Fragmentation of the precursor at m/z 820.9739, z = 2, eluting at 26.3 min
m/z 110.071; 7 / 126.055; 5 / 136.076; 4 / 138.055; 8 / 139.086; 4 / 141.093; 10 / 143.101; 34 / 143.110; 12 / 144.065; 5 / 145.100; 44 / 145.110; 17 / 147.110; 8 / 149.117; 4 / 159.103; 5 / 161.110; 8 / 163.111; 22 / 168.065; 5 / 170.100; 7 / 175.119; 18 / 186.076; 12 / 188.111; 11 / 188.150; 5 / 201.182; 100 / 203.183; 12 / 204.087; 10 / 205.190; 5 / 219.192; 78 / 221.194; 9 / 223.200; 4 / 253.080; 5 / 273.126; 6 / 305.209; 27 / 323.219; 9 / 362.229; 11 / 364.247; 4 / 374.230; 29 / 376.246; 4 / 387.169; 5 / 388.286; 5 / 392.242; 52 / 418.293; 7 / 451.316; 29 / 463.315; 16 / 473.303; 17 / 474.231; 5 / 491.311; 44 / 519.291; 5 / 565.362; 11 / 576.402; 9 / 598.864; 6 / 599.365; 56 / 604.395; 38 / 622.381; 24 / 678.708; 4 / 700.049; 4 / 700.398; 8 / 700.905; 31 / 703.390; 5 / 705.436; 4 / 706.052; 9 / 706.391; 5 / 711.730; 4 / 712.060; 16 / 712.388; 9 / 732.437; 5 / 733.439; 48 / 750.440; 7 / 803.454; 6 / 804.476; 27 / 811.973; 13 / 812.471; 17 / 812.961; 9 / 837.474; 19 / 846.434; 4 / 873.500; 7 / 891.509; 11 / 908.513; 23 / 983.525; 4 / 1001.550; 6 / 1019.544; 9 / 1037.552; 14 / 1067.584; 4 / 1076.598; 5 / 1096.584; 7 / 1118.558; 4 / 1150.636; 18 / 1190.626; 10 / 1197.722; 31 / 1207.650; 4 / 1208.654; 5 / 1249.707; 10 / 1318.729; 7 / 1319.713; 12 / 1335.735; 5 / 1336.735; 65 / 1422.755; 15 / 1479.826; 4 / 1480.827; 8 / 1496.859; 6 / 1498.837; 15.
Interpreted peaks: y1 451.316, y2 565.362, y3 622.381, y4 750.440, y5 837.474, y6 908.513, y7 1037.552, y8 1150.636, y9 1249.707, b1 392.242, b2 491.311, b3 604.395, b4 733.439, b5 804.476, b6 891.509, b8 1076.598, b9 1190.626, y7-H2O 1019.544, b2-H2O 473.303, b6-H2O 873.500, b7-H2O 1001.550, a1 364.247, a2 463.315, a3 576.402, precursor-H2O²⁺ 811.973, precursor-NH3²⁺ 812.471
Interpretation: (+304.21)-SVLEASQGNK(+304.21), very high, 99%
Molecular formula: C56[13C]14H121N19[15N]2O23
Monoisotopic mass: 1639.9355 Da
Precursor mass error: -1.3 ppm
Bonds covered: 9 of 9
Source protein: Toll-interacting protein (G8GV24)
Residues: 248-257
Species: Penaeus vannamei

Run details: Derived from Penaeus vannamei. The sample: material: hepatopancreas; treatment: white spot syndrome virus infection; time: 12 h post infection. The proteins underwent trypsin digestion. MS used: Q Exactive HF.